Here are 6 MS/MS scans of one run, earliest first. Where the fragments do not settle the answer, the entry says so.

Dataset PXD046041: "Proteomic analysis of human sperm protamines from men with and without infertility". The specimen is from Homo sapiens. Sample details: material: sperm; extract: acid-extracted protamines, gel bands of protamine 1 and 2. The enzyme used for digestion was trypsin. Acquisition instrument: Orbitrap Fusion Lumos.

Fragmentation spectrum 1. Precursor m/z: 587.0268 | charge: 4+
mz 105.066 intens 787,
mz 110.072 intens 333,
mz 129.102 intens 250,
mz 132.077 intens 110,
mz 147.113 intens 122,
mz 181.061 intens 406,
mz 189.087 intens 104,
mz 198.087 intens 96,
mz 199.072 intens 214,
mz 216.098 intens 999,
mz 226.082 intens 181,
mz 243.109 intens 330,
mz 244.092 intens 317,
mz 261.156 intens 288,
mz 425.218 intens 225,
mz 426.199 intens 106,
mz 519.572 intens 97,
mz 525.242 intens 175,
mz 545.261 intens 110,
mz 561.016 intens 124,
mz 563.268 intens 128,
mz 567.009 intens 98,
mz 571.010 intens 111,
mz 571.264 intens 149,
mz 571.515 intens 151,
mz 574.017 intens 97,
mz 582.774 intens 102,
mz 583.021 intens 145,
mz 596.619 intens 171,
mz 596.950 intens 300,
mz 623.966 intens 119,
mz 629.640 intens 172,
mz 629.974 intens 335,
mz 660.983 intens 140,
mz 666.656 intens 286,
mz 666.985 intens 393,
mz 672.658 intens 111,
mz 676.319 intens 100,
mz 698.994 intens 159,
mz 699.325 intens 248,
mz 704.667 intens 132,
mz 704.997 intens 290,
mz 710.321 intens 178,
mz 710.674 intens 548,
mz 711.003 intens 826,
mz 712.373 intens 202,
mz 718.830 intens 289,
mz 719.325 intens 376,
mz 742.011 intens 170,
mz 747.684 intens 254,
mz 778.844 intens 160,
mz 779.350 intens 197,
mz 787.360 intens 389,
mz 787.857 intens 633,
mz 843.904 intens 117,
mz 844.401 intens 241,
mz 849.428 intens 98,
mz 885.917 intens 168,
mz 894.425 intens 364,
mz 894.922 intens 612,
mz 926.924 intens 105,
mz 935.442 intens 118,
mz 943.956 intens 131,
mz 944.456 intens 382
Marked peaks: y1 +K at 147.113 | y2 +N at 261.156 | y6 at 712.373 | y7 +H at 849.428 | y7²⁺ at 425.218 | y12²⁺ at 719.325 | y13²⁺ +H at 787.857 | y14²⁺ +I at 844.401 | y14³⁺ at 563.268 | y15²⁺ +T at 894.922 | y15³⁺ at 596.950 | y16²⁺ +V at 944.456 | y16³⁺ at 629.974 | y17³⁺ +Q at 672.658 | y18³⁺ +N at 710.674 | b2 +SQ at 216.098 | y1-H2O at 129.102 | y9-H2O²⁺ at 545.261 | y12-H2O²⁺ at 710.321 | y13-H2O²⁺ at 778.844 | y13-NH3²⁺ at 779.350 | y15-H2O²⁺ at 885.917 | y16-H2O²⁺ at 935.442 | b2-H2O at 198.087 | b2-NH3 at 199.072 | precursor-NH3⁴⁺ at 582.774 | internal QN at 243.109 | internal QD at 244.092 | imm H at 110.072 | precursor-NH3⁴⁺ M+1 at 583.021 | y18³⁺ M+1 at 711.003
Candidate sequences:
#1 SQNQVTIHSQDQ[+0.9840]EHGHKENK (confidence 45%)
#2 SQNQVTIHSQ[+0.9840]DQEHGHKENK (confidence 40%)
#3 SQN[+0.9840]QVTIHSQDQEHGHKENK (confidence 5%)
These differ only in where the modification sits.

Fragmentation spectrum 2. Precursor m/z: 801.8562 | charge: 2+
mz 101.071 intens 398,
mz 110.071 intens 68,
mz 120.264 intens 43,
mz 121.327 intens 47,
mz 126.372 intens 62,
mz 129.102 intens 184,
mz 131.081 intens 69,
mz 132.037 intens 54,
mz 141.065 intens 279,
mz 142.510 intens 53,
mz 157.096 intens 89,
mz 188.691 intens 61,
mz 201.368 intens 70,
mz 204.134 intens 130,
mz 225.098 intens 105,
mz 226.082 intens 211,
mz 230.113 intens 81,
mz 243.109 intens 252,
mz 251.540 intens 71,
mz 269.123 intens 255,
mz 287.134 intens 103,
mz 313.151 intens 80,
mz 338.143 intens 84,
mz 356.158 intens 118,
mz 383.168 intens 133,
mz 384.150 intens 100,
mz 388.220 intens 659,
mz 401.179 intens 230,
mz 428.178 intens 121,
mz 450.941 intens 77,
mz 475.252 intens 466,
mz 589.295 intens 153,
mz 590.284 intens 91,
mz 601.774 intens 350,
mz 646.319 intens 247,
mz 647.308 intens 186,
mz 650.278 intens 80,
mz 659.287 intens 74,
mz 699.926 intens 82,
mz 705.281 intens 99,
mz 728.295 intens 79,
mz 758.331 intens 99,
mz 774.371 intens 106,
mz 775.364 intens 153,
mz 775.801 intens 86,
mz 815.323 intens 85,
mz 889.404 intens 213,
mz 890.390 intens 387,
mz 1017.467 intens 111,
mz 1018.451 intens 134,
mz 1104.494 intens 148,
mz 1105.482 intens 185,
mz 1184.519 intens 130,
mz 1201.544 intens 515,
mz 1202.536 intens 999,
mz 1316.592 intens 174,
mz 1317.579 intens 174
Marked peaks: y2 +GK at 204.134 | y4 +PS at 388.220 | y5 +S at 475.252 | y6 +N[+0.9840] at 590.284 | y7 +G at 647.308 | y8 +Q at 775.364 | y9 +D at 890.390 | y10 +Q at 1018.451 | y11 +S at 1105.482 | y12 +P at 1202.536 | y12²⁺ at 601.774 | y13 +N at 1316.592 | b3 +GTQ at 287.134 | b4 +N at 401.179 | y1-H2O at 129.102 | y8-NH3 at 758.331 | y12-H2O at 1184.519 | y13-NH3²⁺ at 650.278 | b2-H2O at 141.065 | b3-H2O at 269.123 | b4-H2O at 383.168 | b4-NH3 at 384.150 | a2 at 131.081 | internal TQ at 230.113 | internal QN at 243.109 | internal PSQ at 313.151 | internal PSQD at 428.178 | imm Q at 101.071
Candidate sequences:
#1 GTQNPSQDQGN[+0.9840]SPSGK (confidence 75%)
#2 GTQNPSQDQ[+0.9840]GNSPSGK (confidence 20%)
These differ only in where the modification sits.

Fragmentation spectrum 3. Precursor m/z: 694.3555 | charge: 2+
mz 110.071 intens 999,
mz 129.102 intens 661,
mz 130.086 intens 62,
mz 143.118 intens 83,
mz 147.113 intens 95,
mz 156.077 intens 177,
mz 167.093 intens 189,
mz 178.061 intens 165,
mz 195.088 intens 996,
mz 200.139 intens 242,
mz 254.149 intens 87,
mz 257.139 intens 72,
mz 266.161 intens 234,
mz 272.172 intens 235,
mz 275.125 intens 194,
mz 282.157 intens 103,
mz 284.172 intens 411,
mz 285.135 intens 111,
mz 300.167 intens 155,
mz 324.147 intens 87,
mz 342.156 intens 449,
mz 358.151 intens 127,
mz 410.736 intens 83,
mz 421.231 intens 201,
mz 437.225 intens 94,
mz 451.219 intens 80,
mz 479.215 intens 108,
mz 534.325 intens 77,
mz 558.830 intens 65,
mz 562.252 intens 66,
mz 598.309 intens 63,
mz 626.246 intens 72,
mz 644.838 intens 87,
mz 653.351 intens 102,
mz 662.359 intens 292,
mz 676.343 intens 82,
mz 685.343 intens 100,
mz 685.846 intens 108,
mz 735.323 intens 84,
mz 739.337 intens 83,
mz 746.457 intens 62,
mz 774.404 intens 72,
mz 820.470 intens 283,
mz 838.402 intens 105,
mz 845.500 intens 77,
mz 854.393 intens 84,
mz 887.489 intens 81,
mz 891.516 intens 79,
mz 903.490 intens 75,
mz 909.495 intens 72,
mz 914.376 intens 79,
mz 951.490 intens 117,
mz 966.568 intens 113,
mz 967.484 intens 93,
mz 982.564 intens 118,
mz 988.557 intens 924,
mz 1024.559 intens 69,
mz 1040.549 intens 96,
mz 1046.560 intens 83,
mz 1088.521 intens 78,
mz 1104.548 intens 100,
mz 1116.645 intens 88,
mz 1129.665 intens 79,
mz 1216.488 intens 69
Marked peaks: y1 +K at 147.113 | y2 +H at 284.172 | y3 +H at 421.231 | y7 at 909.495 | y8 +H at 1046.560 | b2 +GH at 195.088 | b3 +F at 342.156 | b4 +H at 479.215 | b7 +M[+31.9898]IV at 854.393 | b8 +I at 967.484 | b9 +H at 1104.548 | y1-H2O at 129.102 | y1-NH3 at 130.086 | y2-H2O at 266.161 | b3-H2O at 324.147 | a2 at 167.093 | a4 at 451.219 | precursor-NH3²⁺ at 685.846 | internal HF-CO at 257.139 | internal HH at 275.125 | internal HF at 285.135 | imm H at 110.071
Candidate sequences:
#1 GHFHM[+31.9898]IVIHHK (confidence 90%)

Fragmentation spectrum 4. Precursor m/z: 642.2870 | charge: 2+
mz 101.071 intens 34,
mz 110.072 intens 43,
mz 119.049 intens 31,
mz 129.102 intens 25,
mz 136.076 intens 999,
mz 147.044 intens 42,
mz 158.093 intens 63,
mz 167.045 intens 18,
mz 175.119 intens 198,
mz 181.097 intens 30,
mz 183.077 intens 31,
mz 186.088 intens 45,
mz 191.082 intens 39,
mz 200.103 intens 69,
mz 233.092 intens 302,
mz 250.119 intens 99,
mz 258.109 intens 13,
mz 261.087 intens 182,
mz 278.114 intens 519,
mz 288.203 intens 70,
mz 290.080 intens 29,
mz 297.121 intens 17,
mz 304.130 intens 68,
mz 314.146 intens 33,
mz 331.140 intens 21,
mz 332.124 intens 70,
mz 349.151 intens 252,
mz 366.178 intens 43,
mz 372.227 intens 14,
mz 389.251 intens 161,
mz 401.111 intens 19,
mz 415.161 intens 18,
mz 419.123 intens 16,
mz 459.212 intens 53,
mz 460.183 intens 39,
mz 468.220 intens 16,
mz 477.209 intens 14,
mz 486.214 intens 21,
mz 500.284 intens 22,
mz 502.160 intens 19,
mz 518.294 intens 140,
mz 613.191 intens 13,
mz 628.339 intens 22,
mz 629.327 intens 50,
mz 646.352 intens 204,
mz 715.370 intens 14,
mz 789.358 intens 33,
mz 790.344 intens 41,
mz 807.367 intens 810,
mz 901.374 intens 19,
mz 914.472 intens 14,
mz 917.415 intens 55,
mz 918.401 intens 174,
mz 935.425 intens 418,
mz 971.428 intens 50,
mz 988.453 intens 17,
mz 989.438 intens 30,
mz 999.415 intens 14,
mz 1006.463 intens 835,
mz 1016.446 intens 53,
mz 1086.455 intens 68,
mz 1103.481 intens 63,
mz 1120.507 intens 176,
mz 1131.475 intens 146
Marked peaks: y1 +R at 175.119 | y2 +I at 288.203 | y3 +T at 389.251 | y4 +E at 518.294 | y6 +C[+57.0215]Q[+0.9840] at 807.367 | y7 +Q at 935.425 | y7²⁺ at 468.220 | y8 +A at 1006.463 | y9 +N at 1120.507 | b2 +YN at 278.114 | b3 +A at 349.151 | b4 +Q at 477.209 | y1-NH3 at 158.093 | y3-NH3 at 372.227 | y4-H2O at 500.284 | y5-H2O at 629.327 | y6-H2O at 789.358 | y6-NH3 at 790.344 | y7-H2O at 917.415 | y7-NH3 at 918.401 | y7-H2O²⁺ at 459.212 | y8-H2O at 988.453 | y8-NH3 at 989.438 | y9-NH3 at 1103.481 | b2-NH3 at 261.087 | b3-H2O at 331.140 | b3-NH3 at 332.124 | b4-NH3 at 460.183 | a2 at 250.119 | internal NA at 186.088 | internal AQ at 200.103 | internal C[+57.0215]Q[+0.9840] at 290.080 | internal NAQ at 314.146 | internal C[+57.0215]Q[+0.9840]E-H2O at 401.111 | internal C[+57.0215]Q[+0.9840]E at 419.123 | imm Q at 101.071 | imm Y at 136.076
Candidate sequences:
#1 YNAQC[+57.0215]Q[+0.9840]ETIR (confidence 98%)

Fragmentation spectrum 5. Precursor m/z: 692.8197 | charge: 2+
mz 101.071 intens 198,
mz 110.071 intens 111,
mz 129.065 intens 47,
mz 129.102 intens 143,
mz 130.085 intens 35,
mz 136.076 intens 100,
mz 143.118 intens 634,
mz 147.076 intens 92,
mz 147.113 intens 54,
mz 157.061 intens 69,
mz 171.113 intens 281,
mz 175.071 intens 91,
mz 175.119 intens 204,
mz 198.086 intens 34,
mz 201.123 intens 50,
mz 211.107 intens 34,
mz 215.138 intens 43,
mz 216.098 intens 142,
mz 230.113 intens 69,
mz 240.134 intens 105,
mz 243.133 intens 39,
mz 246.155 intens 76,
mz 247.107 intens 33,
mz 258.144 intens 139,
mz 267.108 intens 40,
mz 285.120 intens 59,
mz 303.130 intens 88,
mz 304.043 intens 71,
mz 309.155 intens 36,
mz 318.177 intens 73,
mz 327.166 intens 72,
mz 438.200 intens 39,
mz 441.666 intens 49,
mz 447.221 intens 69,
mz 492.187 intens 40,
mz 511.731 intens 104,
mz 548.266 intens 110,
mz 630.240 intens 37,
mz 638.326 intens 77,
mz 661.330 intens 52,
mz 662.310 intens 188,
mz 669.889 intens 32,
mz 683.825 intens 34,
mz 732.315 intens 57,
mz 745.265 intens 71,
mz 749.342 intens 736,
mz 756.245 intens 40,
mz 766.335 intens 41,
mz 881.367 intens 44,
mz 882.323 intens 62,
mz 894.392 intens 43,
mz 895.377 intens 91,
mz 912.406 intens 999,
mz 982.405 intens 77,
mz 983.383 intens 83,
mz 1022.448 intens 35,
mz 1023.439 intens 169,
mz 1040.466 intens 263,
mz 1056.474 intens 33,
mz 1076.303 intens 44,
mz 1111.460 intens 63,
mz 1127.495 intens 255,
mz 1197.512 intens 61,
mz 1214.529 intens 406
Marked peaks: y1 +R at 175.119 | y2 +E[+14.0157] at 318.177 | y3 +E at 447.221 | y4 +T at 548.266 | y5 +N at 662.310 | y6 +S at 749.342 | y7 +Y at 912.406 | y8 +Q at 1040.466 | y9 +S at 1127.495 | y10 +S at 1214.529 | b2 +GI at 171.113 | b3 +S at 258.144 | y6-NH3 at 732.315 | y7-H2O at 894.392 | y7-NH3 at 895.377 | y8-H2O at 1022.448 | y8-NH3 at 1023.439 | y8-H2O²⁺ at 511.731 | y10-NH3 at 1197.512 | b3-H2O at 240.134 | b4-H2O at 327.166 | a2 at 143.118 | internal SS-CO at 147.076 | internal SS-H2O at 157.061 | internal SS at 175.071 | internal SQ-H2O at 198.086 | internal IS at 201.123 | internal SQ at 216.098 | internal SSQ-H2O at 285.120 | internal SSQ at 303.130 | imm Q at 101.071 | imm Y at 136.076
Candidate sequences:
#1 GISSQYSNTEE[+14.0157]R (confidence 85%)

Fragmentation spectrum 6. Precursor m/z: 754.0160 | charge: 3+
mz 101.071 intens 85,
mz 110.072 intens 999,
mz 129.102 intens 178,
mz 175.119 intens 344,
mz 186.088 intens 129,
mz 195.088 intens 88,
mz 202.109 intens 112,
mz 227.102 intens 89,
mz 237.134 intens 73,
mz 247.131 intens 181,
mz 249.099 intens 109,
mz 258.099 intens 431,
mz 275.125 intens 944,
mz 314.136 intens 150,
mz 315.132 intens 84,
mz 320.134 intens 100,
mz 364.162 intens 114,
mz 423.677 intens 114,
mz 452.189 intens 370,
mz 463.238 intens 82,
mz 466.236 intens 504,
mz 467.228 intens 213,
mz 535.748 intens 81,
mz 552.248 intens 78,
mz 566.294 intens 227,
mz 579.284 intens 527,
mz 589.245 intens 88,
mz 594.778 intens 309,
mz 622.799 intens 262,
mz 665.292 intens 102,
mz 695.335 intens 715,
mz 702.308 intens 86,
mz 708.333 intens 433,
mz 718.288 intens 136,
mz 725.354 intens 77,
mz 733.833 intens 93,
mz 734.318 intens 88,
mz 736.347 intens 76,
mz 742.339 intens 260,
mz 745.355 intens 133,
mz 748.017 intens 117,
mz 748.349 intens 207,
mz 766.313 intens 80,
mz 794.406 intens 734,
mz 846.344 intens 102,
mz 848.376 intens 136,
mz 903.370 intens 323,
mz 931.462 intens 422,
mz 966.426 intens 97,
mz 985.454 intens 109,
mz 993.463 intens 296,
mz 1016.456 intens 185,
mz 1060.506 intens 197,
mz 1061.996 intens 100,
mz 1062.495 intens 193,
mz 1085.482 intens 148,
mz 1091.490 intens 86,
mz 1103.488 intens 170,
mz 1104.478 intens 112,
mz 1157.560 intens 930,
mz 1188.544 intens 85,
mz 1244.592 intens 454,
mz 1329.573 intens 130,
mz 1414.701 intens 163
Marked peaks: y1 +R at 175.119 | y3 +YE at 467.228 | y4 +V at 566.294 | y5 +E at 695.335 | y6 +V at 794.406 | y7 +H at 931.462 | y7²⁺ at 466.236 | y8 +E at 1060.506 | y9 +P at 1157.560 | y9²⁺ at 579.284 | y10 +S at 1244.592 | y10²⁺ at 622.799 | y12 +GL at 1414.701 | y17²⁺ at 993.463 | y18²⁺ +H at 1061.996 | y18³⁺ at 708.333 | b2 +HH at 275.125 | b5 +GQE at 589.245 | b6 +E at 718.288 | b7 +Q at 846.344 | b7²⁺ at 423.677 | b8 +G at 903.370 | b8²⁺ at 452.189 | b9 +L at 1016.456 | b10 +S at 1103.488 | b10²⁺ at 552.248 | b12 +PE at 1329.573 | b12²⁺ at 665.292 | b3-H2O at 314.136 | b10-H2O at 1085.482 | a2 at 247.131 | precursor-H2O³⁺ at 748.017 | precursor-NH3³⁺ at 748.349 | internal GQ at 186.088 | internal HG at 195.088 | internal PE at 227.102 | internal HV at 237.134 | internal GQE at 315.132 | internal PEH at 364.162 | imm Q at 101.071 | imm H at 110.072 | y18²⁺ M+1 at 1062.495
Candidate sequences:
#1 HHGQEEQGLSPEHVEVYER (confidence 99%)